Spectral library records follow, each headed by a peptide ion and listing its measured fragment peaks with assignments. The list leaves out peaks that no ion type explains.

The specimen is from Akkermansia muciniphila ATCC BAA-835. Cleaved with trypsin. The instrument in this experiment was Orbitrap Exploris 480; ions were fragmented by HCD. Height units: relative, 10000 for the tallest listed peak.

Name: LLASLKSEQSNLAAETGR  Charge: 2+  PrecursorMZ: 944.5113
BEGIN PEAKS
1262.598=10000 y12
936.004=5346 prec-NH3 2+
831.427=3605 y8
1390.698=3523 y13
918.467=2795 y9
695.850=2595 y13 2+
1175.569=2595 y11
385.245=2538 b4
1046.527=2530 y10
367.234=2498 b4-H2O
604.310=2405 y6
935.510=2319 prec-H2O 2+
796.408=1985 y15 2+ isotope
227.175=1856 b2
795.908=1824 y15 2+
533.269=1768 y5
333.188=1631 y3
199.181=1456 a2
480.318=1387 b5-H2O
462.232=1379 y4
470.334=1359 a5
713.461=1299 b7
498.328=1122 b5
752.388=1121 y14 2+
842.505=959 b8
298.213=944 b3
887.976=848 y17 2+
717.386=832 y7
232.141=756 y2
END PEAKS
Assignment confidence: 0.99

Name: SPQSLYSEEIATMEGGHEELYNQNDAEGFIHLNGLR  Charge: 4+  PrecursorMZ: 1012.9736
BEGIN PEAKS
101.071=10000 Q immonium
1179.877=9381 y31 3+ isotope
495.257=9000 b5-H2O
709.416=8352 y6
1026.584=7038 y9
400.183=6678 b4
157.097=5411 a2
513.268=5225 b5
136.076=5220 Y immonium
382.172=5169 b4-H2O
572.354=5123 y5
485.276=4297 a5
226.119=4184 internal PQ
313.151=4121 b3
1458.183=4106 y26 2+
513.796=3964 y9 2+
1179.543=3888 y31 3+
1422.664=3850 y25 2+
185.092=3839 b2
676.331=3672 b6
1155.627=3661 y10
613.837=3557 y11 2+
355.210=3534 y6 2+
1306.620=3379 b12
1125.186=3350 y30 3+
295.141=3278 b3-H2O
1242.090=3163 y22 2+
346.126=3049 internal SEE
1226.667=2860 y11
175.119=2629 y1
1372.143=2595 y24 2+
END PEAKS
Assignment confidence: 0.99

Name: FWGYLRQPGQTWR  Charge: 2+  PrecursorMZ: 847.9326
BEGIN PEAKS
744.379=10000 y6
175.119=9890 y1
839.422=9542 prec-NH3 2+
1344.682=6372 y11-NH3
872.438=5290 y7
306.160=4826 a2
391.177=4017 b3
120.081=4003 F immonium
823.427=3943 b6
334.155=3879 b2
159.092=3868 W immonium
1011.512=3824 y8-NH3
951.488=3313 b7
1124.590=3128 y9-NH3
838.925=2657 prec-H2O 2+
136.076=1913 Y immonium
1521.743=1898 b12 isotope
344.172=1891 y2-NH3
1233.620=1797 b10
1334.660=1784 b11
361.198=1572 y2
1520.748=1549 b12
923.489=1429 a7
727.354=1404 y6-NH3
1492.752=1401 a12
855.420=1399 y7-NH3
END PEAKS
Assignment confidence: 0.99